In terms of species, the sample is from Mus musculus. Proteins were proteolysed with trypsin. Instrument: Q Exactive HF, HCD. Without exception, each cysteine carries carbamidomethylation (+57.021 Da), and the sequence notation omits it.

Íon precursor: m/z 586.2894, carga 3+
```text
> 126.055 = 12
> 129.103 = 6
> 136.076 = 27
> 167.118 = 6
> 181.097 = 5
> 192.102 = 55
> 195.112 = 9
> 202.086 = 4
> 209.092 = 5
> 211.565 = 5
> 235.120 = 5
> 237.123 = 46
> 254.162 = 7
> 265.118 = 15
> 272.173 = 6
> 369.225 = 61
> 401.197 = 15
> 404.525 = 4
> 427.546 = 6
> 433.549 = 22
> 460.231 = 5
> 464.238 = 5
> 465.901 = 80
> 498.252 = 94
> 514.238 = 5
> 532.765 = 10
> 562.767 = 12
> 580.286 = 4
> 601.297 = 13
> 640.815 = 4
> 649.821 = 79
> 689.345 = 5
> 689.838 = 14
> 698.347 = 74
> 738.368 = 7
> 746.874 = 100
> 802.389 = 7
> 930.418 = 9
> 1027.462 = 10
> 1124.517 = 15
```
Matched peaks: 136.076 -> immonium Y; 167.118 -> int. PP-CO; 195.112 -> int. PP; 235.120 -> int. PH; 237.123 -> a2; 254.162 -> y2-H2O; 265.118 -> b2; 272.173 -> y2; 369.225 -> y3; 464.238 -> y8(2+); 465.901 -> y12(3+); 498.252 -> y13(3+); 532.765 -> y9(2+); 580.286 -> precursor-H2O(3+); 601.297 -> y10(2+); 640.815 -> y11-H2O(2+); 649.821 -> y11(2+); 689.345 -> y12-H2O(2+); 689.838 -> y12-NH3(2+); 698.347 -> y12(2+); 738.368 -> y13-NH3(2+); 746.874 -> y13(2+)
Ranked matches: {"YTPPPHHSGREEPRP": "99%"}
Mods: none
Monoisotopic mass: 1755.8441 Da
Mass error: +1.3 ppm
Explained intensity: 77%
Cleavages seen: 8 of 14
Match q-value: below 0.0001
Protein match: NADH dehydrogenase [ubiquinone] iron-sulfur protein 5 (Ndufs5, Q99LY9)
Taxon: Mus musculus
Order not fixed by the main ion series: Y1-T2, S8-E12, R14-P15